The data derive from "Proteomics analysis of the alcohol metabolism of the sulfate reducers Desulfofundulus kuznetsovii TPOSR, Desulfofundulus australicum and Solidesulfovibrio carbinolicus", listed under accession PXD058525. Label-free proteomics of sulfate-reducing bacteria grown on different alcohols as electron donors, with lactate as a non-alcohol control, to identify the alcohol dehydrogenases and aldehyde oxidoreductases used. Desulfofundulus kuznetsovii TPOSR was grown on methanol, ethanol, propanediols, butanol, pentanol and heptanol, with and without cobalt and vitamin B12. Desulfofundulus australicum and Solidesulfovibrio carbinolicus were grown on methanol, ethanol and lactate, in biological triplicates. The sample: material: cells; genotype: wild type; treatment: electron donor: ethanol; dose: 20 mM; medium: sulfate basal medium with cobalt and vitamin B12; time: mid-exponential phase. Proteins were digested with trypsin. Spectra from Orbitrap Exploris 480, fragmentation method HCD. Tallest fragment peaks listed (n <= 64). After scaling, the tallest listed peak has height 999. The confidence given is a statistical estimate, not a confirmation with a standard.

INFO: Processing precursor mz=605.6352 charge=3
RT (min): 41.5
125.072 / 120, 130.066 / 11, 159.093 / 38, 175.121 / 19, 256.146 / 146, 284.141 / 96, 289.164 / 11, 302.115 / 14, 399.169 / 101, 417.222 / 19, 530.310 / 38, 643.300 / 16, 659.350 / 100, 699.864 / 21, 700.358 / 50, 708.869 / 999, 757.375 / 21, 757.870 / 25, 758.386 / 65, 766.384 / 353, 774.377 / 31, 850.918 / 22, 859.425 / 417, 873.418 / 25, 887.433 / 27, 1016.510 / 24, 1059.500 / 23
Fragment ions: 708.87 [y11(2+)]; 859.43 [y13(2+)]; 766.38 [y12(2+)]; 256.15 [a2]; 399.17 [b3]; 659.35 [y5]; 284.14 [b2]; 758.39 [internal-PFRELD]; 700.36 [y11-NH3(2+)]; 159.09 [immonium W]; 530.31 [y4]; 774.38 [y6]; 757.87 [y12-NH3(2+)]; 1016.51 [y8]; 850.92 [y13-NH3(2+)]; 757.38 [y12-H2O(2+)]; 699.86 [y11-H2O(2+)]; 175.12 [y1]; 417.22 [y3]; 643.30 [b5]; 302.12 [internal-WD]; 289.16 [y2]
First choice: PWDPFRELDELQNR
Conf.: 0.99
Mass error: +5.0 ppm; Intensity explained: 93%; Source protein: Hsp20/alpha crystallin family protein (C3Y92_06050, A0A4P6HJQ2); Protein positions: 6-19; Precursor neutral mass: 1813.884 Da; Specificity: one end was not made by the enzyme; Residues the ladder does not order: P4-F5, E7-L8